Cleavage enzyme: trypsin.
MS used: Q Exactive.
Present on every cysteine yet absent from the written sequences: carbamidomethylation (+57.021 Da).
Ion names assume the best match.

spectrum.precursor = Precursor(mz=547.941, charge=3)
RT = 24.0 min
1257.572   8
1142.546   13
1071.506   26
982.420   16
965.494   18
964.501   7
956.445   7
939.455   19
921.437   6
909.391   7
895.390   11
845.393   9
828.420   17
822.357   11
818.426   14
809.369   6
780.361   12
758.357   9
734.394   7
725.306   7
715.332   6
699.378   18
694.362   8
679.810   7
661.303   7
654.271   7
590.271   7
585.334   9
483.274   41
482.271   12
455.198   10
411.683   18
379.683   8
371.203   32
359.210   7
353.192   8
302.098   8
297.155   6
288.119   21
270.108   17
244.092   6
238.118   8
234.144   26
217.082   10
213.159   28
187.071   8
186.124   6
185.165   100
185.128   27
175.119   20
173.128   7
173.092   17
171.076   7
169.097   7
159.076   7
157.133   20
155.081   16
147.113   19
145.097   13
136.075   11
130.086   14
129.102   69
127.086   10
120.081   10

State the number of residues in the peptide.
A total of 15 residues.

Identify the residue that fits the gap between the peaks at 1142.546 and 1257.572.
The residue matching the gap of 115.026 is aspartate (D), residue mass 115.027.

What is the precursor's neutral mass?
M = (m/z − 1.00728) × 3 = 1640.801 Da.

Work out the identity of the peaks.
129.102 y1-H2O, 130.086 y1-NH3, 147.113 y1, 185.165 a2, 213.159 b2, 234.144 y2, 270.108 int ATD-H2O, 288.119 int ATD, 302.098 int DAD, 353.192 y3-H2O, 371.203 y3, 585.334 y5, 679.810 y12^2+, 699.378 y6, 715.332 y13^2+, 828.420 y7, 939.455 y8-NH3, 1071.506 y9, 1142.546 y10, 1257.572 y11

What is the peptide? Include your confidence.
VIATDADQENTLHSK
Match probability: 99%

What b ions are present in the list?
b2.

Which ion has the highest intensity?
That's a2 at m/z 185.165, in other words the first 2 residues (VI), charge 1+, minus CO.